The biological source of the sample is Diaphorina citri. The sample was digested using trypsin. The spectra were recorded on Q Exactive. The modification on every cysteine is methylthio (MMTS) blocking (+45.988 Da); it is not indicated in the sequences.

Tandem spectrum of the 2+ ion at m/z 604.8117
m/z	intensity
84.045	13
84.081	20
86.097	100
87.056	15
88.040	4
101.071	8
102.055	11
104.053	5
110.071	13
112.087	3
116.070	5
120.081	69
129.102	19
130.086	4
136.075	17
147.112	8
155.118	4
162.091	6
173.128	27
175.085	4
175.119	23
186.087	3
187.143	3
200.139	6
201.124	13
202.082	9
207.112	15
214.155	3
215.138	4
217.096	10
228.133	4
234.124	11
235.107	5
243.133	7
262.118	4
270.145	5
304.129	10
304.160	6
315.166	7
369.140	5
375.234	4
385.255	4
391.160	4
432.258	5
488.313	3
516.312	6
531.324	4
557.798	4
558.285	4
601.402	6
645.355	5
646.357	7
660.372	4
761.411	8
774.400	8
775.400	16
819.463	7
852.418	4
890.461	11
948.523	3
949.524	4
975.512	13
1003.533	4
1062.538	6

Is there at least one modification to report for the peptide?
Modifications to report: none.

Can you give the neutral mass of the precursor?
M = (m/z − 1.00728) × 2 = 1207.609 Da.

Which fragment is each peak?
175.119	y1 +R
304.160	y2 +E
516.312	y4 +VI
645.355	y5 +E
774.400	y6 +E
235.107	b2 +FS
217.096	b2-H2O
304.129	b3-H2O
207.112	a2
84.045	imm. E-H2O
86.097	imm. L/I
102.055	imm. E
112.087	imm. R-NH3
120.081	imm. F

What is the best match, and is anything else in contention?
FSSIEEVIER
Probability correct: 0.99

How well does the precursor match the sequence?
Theoretical m/z = 604.8115, thus error = +0.3 ppm.